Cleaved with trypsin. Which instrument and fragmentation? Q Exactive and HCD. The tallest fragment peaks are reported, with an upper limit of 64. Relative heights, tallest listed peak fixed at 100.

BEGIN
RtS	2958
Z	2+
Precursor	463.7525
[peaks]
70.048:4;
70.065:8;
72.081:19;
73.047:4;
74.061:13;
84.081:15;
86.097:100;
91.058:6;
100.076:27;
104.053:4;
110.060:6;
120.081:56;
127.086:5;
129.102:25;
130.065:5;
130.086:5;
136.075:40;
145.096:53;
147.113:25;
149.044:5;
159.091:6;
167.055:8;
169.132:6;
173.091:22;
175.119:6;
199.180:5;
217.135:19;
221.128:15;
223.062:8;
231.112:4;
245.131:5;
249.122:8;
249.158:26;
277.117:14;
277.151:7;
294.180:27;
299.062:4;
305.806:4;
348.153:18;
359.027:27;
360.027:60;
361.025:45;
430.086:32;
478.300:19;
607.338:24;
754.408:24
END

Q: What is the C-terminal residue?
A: K = lysine.

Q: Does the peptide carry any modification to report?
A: No, none to report.

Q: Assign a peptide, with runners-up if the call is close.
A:
1. ATFEAIFK | high, 99%

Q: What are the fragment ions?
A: 147.113 is y1 | 294.180 is y2 | 478.300 is y4 | 607.338 is y5 | 754.408 is y6 | 173.091 is b2 | 129.102 is y1-H2O | 130.086 is y1-NH3 | 277.151 is y2-NH3 | 145.096 is a2 | 221.128 is int TF-CO | 231.112 is int TF-H2O | 249.122 is int TF | 277.117 is int FE | 348.153 is int FEA | 74.061 is immonium T | 84.081 is immonium K-NH3 | 86.097 is immonium L/I | 120.081 is immonium F

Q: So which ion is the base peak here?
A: m/z 86.097 is immonium L/I: the immonium ion of leucine or isoleucine.

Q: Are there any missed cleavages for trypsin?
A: No.

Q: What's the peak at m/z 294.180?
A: m/z 294.180, ion y2, the last 2 residues (FK), charge 1+.